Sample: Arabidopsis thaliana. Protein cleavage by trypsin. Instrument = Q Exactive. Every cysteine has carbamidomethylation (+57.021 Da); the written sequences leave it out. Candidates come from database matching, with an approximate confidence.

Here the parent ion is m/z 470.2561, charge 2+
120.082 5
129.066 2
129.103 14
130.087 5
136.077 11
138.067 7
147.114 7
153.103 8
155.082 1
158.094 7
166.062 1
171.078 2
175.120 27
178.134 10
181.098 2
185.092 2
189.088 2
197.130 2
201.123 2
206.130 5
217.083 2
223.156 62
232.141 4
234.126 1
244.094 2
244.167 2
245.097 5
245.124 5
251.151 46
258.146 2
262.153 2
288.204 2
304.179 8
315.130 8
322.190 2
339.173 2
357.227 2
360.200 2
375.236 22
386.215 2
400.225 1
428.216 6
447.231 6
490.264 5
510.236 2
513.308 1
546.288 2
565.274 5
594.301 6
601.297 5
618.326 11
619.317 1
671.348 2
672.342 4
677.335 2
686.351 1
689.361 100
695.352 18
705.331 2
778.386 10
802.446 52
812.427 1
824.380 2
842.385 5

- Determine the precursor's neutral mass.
  Taking the proton mass 1.00728 off the m/z and then multiplying by 2 gives 938.498 Da.

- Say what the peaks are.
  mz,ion
175.12,y1 +R
262.15,y2 +S
375.24,y3 +I
490.26,y4 +D
618.33,y5 +Q
689.36,y6 +A
802.45,y7 +L
251.15,b2 +HL
322.19,b3 +A
565.27,b5 +QD
158.09,y1-NH3
245.12,y2-NH3
357.23,y3-H2O
601.30,y5-NH3
671.35,y6-H2O
672.34,y6-NH3
304.18,b3-H2O
223.16,a2
201.12,int IS
244.09,int QD
315.13,int AQD
428.22,int LAQD

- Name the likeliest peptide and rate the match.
  * HLAQDISR (99%)

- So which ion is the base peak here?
  m/z 689.361 is assigned as y6, that is, the last 6 residues (AQDISR), charge 1+.

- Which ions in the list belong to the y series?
  y1, y2, y3, y4, y5, y6 and y7.

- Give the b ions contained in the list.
  b2, b3 and b5.

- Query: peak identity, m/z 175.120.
  The peak at m/z 175.120 is y1: the last residue (R), charge 1+.